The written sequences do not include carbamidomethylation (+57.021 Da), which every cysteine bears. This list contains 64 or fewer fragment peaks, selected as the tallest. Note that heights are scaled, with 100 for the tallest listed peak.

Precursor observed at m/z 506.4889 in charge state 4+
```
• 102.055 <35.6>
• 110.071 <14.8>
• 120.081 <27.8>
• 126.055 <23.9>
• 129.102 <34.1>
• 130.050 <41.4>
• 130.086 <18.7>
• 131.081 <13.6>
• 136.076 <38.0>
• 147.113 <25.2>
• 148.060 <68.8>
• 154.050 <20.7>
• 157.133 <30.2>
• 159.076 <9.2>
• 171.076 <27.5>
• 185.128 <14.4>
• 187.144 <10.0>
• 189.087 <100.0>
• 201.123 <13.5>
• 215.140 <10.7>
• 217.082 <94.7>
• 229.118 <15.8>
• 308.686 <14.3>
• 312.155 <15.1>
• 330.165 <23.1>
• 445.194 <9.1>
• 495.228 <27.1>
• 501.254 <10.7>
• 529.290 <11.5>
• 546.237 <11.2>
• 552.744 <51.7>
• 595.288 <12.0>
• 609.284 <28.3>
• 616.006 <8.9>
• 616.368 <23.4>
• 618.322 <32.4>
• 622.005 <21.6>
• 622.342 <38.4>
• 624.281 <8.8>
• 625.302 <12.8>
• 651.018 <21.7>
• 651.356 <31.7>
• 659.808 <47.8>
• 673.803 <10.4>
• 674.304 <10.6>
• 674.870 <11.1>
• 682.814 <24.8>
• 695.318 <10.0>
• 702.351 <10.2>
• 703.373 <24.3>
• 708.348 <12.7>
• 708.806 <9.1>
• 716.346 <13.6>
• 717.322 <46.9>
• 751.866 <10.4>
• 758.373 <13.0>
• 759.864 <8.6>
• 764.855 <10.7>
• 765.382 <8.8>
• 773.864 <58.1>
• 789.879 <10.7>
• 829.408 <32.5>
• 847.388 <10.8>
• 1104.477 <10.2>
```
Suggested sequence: SELDTIDSQHRVHEDIE (prob. 0.99)
Modified residues: none; Formula: C83H131N25O34; Calculated monoisotopic mass: 2021.9290 Da; Error: -1.2 ppm; Backbone bonds with an ion: 8 of 16; Species: Homo sapiens; Measured neutral mass: 2021.926 Da; Stretches of unproven order: S1-E2, S8-H13, E14-I16
Labelled peaks: 189.087 = a2, 217.082 = b2, 148.060 = y1, 130.050 = y1-18, 102.055 = immonium E, 682.814 = y11^2+, 330.165 = b3, 312.155 = b3-18, 110.071 = immonium H, 625.302 = y10^2+, 546.237 = b5, 847.388 = y14^2+, 789.879 = y13^2+, 674.304 = y11-17^2+, 673.803 = y11-18^2+, 445.194 = b4, 759.864 = b13^2+

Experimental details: Organism of origin: Homo sapiens. The sample: material: brain; extract: sarkosyl-insoluble fraction; method: label-free LC-MS/MS, Q Exactive Plus. Digestion: trypsin. Method used for fragmentation: HCD.